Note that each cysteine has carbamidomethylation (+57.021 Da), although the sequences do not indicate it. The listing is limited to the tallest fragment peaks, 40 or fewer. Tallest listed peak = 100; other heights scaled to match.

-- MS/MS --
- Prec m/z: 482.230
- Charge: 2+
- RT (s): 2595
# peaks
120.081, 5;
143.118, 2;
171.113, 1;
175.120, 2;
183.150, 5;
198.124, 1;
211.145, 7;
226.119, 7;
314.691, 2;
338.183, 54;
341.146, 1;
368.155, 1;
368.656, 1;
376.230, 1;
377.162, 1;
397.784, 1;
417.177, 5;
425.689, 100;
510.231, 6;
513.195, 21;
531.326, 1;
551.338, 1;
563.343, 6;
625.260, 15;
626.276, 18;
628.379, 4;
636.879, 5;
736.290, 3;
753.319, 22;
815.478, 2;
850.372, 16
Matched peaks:
m/z 175.12: y1 +R
m/z 338.18: y2 +Y
m/z 510.23: y4 +GD
m/z 625.26: y5 +D
m/z 753.32: y6 +Q
m/z 377.16: y6^2
m/z 850.37: y7 +P
m/z 425.69: y7^2
m/z 211.15: b2 +IP
m/z 626.28: b6
m/z 736.29: y6-NH3
m/z 368.16: y6-H2O^2
m/z 417.18: y7-NH3^2
m/z 183.15: a2
m/z 198.12: int PQ-CO
m/z 226.12: int PQ
m/z 341.15: int PQD
m/z 513.20: int PQDGD
Candidate: IPQDGDYR, probability 0.99
PTMs: none | Chemical formula: C41H62N12O15 | Explained intensity: 90% | Bond coverage: 6 of 7 | Taxon: Homo sapiens | Measured neutral mass: 962.445 Da | Order taken from the database: G5-D6

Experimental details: Sample origin: Homo sapiens. Fragment ions were generated by HCD.